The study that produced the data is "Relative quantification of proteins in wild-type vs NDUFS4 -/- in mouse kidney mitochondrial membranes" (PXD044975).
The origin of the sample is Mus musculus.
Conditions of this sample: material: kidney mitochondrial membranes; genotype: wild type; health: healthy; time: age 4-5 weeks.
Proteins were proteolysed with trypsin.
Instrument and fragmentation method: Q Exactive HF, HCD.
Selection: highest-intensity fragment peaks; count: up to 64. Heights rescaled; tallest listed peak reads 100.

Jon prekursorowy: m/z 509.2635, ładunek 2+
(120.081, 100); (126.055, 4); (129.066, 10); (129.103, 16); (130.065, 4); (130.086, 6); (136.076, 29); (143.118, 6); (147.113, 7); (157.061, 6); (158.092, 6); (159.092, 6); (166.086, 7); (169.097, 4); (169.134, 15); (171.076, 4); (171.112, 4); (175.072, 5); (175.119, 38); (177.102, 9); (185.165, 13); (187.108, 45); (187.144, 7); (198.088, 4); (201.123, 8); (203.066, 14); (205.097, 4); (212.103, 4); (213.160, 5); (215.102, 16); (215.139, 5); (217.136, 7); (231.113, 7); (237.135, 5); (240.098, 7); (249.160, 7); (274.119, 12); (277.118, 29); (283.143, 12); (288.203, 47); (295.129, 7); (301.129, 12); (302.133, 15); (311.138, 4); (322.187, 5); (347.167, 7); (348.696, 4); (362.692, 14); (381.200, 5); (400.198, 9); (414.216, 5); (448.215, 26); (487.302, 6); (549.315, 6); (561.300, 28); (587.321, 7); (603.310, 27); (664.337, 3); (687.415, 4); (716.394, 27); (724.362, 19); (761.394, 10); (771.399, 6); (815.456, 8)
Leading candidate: SDVIAEDLR (confident, 99%)
Modified residues: none
Elemental formula: C42H72N12O17
Error: -1.4 ppm
Intensity explained: 23%
Bonds covered: 5 of 8
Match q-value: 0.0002
Taxon: Mus musculus
Peptide ends: one end was not made by the enzyme
Peak labels:
y1: 175.12
y2: 288.20
y5: 603.31
y6: 716.39
y7: 815.46
b2: 203.07
b3: 302.13
y1-NH3: 158.09
a2: 175.07